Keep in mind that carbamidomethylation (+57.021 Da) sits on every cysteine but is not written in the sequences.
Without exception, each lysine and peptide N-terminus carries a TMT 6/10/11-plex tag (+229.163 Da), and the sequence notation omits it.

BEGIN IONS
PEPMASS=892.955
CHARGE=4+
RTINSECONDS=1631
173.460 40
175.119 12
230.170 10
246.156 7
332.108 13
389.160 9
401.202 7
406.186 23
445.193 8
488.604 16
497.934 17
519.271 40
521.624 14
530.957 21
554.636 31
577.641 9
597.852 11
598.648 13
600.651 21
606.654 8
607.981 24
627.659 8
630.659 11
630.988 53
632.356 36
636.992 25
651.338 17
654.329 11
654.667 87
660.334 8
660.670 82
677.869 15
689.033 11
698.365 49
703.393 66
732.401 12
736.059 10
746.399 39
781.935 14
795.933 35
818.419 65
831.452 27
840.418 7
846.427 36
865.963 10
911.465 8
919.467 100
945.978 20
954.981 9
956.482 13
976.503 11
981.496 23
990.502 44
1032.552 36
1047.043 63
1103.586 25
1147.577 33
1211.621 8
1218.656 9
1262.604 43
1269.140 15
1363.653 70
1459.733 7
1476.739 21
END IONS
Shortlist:
1. LKENNHCHVACSALITDDLTDAIICAR, probability 0.99
Formula: C144[13C]8H252N42[15N]2O48S3
Intensity explained: 75%
Bonds covered: 21 of 26
Species: Homo sapiens
Precursor neutral mass: 3567.791 Da
Assigned peaks:
mz,ion
175.119,y1
230.170,intact tag
246.156,y2
332.108,int. TDD
389.160,y3-NH3
401.202,y7-NH3^2+
406.186,y3
445.193,int. ITDD
497.934,b8^3+
519.271,y4
530.957,b9^3+
554.636,b10^3+
597.852,b6^2+
607.981,b11^3+
632.356,y5
636.992,b12^3+
660.670,b13^3+
677.869,b7^2+
698.365,b14^3+
703.393,y6
736.059,b15^3+
746.399,b8^2+
795.933,b9^2+
818.419,y7
831.452,b10^2+
846.427,b18^3+
911.465,b11^2+
919.467,y8
945.978,b12-H2O^2+
954.981,b12^2+
981.496,b13-H2O^2+
990.502,b13^2+
1032.552,y9
1047.043,b14^2+
1103.586,b15^2+
1147.577,y10
1211.621,b17^2+
1262.604,y11
1269.140,b18^2+
1363.653,y12
1476.739,y13

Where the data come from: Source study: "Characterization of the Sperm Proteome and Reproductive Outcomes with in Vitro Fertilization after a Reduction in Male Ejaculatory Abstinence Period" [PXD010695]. The material is from Homo sapiens. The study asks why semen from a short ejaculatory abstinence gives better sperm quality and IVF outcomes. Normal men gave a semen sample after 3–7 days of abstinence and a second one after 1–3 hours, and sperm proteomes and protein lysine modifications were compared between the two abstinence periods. Conditions of this sample: material: sperm from semen; clinical group: normal. Digestion protease: trypsin. Peptides were fragmented with HCD and the spectra were recorded on Orbitrap Fusion.